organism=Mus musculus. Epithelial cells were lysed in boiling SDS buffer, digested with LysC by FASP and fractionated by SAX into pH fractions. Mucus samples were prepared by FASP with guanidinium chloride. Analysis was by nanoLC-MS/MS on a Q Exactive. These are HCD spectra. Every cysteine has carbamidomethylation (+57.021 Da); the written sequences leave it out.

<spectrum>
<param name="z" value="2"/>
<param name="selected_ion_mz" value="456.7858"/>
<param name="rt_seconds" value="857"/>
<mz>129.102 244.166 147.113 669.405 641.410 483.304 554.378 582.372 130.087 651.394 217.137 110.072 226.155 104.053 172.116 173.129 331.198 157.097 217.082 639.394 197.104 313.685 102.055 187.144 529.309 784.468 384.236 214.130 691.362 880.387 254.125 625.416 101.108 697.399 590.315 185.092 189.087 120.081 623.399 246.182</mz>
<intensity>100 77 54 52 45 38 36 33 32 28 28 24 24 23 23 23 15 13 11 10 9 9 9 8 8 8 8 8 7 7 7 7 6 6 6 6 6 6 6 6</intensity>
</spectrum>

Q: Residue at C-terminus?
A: Lysine [K].

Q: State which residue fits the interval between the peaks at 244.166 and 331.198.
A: The separation is 87.032, consistent with serine (S) at residue mass 87.032.

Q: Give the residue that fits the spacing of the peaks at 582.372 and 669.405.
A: Gap 87.033: serine (S), residue mass 87.032.

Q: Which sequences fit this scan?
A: GRGLVVSPK, probability 99%

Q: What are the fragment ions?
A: [(101.108, "K immonium"), (129.102, "y1-H2O"), (130.087, "y1-NH3"), (147.113, "y1"), (157.097, "internal SP-CO"), (185.092, "internal SP"), (197.104, "b2-NH3"), (214.130, "b2"), (226.155, "y2-H2O"), (244.166, "y2"), (254.125, "b3-NH3"), (331.198, "y3"), (384.236, "b4"), (483.304, "b5"), (554.378, "a6"), (582.372, "b6"), (641.410, "a7"), (651.394, "b7-H2O"), (669.405, "b7")]